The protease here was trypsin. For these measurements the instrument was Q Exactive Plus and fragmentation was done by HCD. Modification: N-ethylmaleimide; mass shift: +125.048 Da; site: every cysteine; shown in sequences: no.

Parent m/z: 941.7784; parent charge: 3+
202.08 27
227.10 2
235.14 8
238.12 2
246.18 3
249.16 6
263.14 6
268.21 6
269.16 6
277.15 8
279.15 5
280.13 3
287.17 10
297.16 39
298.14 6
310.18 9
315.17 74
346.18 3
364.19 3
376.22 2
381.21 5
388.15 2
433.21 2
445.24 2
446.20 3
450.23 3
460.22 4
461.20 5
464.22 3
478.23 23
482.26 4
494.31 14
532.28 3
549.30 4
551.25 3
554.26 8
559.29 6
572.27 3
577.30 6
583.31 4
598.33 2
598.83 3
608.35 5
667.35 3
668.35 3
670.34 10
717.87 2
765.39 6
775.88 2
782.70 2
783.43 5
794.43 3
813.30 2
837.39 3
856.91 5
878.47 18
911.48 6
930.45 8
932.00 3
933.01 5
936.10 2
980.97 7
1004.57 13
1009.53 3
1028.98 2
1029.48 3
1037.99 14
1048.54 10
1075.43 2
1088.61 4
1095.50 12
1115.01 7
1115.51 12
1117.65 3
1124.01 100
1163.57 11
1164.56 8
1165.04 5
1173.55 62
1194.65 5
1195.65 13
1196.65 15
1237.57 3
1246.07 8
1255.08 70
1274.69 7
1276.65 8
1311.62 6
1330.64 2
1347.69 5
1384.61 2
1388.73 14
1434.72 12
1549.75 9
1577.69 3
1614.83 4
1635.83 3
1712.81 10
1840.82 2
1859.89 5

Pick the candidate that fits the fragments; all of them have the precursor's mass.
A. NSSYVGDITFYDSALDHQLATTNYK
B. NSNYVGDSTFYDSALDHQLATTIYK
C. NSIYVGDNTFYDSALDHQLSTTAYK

Answer: C (NSIYVGDNTFYDSALDHQLSTTAYK). Count of matched b and y ions: 5 for A, 3 for B and 29 for C.

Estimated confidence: secure
Peak identities:
ion	m/z
b2	202.08
int YV-CO	235.14
int IY-CO	249.16
int YV	263.14
int IY	277.15
a3	287.17
b3-H2O	297.16
b3-NH3	298.14
y2	310.18
b3	315.17
y3-NH3	364.19
int IYV	376.22
y3	381.21
int GDNT	388.15
a4	450.23
b4-H2O	460.22
b4-NH3	461.20
b4	478.23
y4	482.26
a5	549.30
b5-H2O	559.29
b5	577.30
y5	583.31
y6	670.34
y13++	717.87
y7	783.43
y15++	856.91
y8	911.48
y16++	930.45
precursor-NH3+++	936.10
y17++	980.97
y18-H2O++	1028.98
y18-NH3++	1029.48
y18++	1037.99
y9	1048.54
y19++	1095.50
y20-H2O++	1115.01
y20-NH3++	1115.51
y20++	1124.01
y10	1163.57
y21-NH3++	1165.04
y21++	1173.55
y22-H2O++	1246.07
y22++	1255.08
y11	1276.65
y23++	1311.62
y12	1347.69
y13	1434.72
y14	1549.75
y15	1712.81
y16	1859.89